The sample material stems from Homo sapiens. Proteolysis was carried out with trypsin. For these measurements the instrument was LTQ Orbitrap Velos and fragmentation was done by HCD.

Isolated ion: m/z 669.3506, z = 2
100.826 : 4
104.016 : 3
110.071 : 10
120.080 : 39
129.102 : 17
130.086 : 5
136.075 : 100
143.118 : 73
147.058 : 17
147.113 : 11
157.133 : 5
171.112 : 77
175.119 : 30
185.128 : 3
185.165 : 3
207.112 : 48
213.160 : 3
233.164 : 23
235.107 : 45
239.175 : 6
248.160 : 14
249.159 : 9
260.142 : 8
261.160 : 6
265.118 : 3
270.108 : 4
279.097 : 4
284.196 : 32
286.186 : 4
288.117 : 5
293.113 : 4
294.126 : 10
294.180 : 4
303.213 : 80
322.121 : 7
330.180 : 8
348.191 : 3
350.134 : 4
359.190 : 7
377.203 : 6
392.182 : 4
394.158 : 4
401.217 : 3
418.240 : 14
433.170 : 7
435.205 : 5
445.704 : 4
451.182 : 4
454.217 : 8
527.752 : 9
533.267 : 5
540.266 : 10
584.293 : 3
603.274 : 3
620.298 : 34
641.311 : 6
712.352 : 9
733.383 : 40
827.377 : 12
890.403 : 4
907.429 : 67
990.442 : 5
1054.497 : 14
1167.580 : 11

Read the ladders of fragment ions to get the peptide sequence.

In neutral form, the 2+ precursor at m/z 669.3506 has a mass of 1336.687 Da.

y series, C-terminal end first, starting from the mass of water plus a proton (19.018):
y1 175.119: +156.101 = R
y2 303.213: +128.094 = K
y3 418.240: +115.027 = D
y4 533.267: +115.027 = D
y5 620.298: +87.031 = S
y6 733.383: +113.085 = L/I
y 907.429: +174.046 = possibly S + S
y 1054.497: +147.068 = F
y 1167.580: +113.083 = L/I
Going from the last y ion to the whole peptide (MH+): 170.11 = maybe A + V, or G + L/I; order not shown

b series | from N-terminus | start H+ (1.007):
b2 171.112: +170.105 = maybe A + V, or G + L/I; order not shown
b3 284.196: +113.084 = L/I

Combined: <170.105>LF<174.046>LSDDKR. These steps give only the mass of each gap. I and L are not distinguished.

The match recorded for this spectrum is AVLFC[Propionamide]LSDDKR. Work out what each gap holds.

170.105 = AV (calculated 170.106)
174.046 = C[Propionamide] (calculated 174.046)
The peptide's calculated mass is 1336.681 Da.

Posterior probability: 90%
Fragment assignments: 175.12 [y1], 303.21 [y2], 418.24 [y3], 533.27 [y4], 620.30 [y5], 733.38 [y6], 907.43 [y7], 454.22 [y7++], 1054.50 [y8], 527.75 [y8++], 1167.58 [y9], 584.29 [y9++], 171.11 [b2], 284.20 [b3], 286.19 [y2-NH3], 401.22 [y3-NH3], 603.27 [y5-NH3], 890.40 [y7-NH3], 445.70 [y7-NH3++], 143.12 [a2], 185.17 [int(VL-CO)], 213.16 [int(VL)], 233.16 [int(LF-CO)], 261.16 [int(LF)], 294.13 [int(FC[Propionamide]-CO)], 322.12 [int(FC[Propionamide])], 435.21 [int(LFC[Propionamide])], 120.08 [imm F]